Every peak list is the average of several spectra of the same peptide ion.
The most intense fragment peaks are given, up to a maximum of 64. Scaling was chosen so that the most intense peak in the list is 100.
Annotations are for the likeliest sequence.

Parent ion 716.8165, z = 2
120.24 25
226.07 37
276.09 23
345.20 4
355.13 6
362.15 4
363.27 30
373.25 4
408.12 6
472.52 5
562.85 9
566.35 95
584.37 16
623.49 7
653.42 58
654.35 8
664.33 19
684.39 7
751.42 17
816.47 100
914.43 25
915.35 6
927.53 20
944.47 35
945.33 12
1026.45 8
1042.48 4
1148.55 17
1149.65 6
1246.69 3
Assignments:
| m/z | ion |
|---|---|
| 664.33 | y5 |
| 914.43 | y7 |
| 1042.48 | y8 |
| 1246.69 | y10 |
| 566.35 | y5-H3PO4 |
| 653.42 | y6-H3PO4 |
| 816.47 | y7-H3PO4 |
| 944.47 | y8-H3PO4 |
| 1148.55 | y10-H3PO4 |
| 226.07 | b3-H2O |
| 373.25 | b4-H2O |
| 363.27 | a4 |
| 751.42 | y6 or b7-H2O |
| 120.24 | Imm-F |
| 915.35 | y7 isotope |
| 945.33 | y8-H3PO4 isotope |
| 1149.65 | y10-H3PO4 isotope |
Peptide matches:
1) VSGFQYSPS[+79.9663]PQR (confidence 75%)
2) VSGFQYS[+79.9663]PSPQR (confidence 10%)

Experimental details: Material from Zea mays was analysed. Frag. method: HCD. Fragment m/z values are accurate only to about 0.5.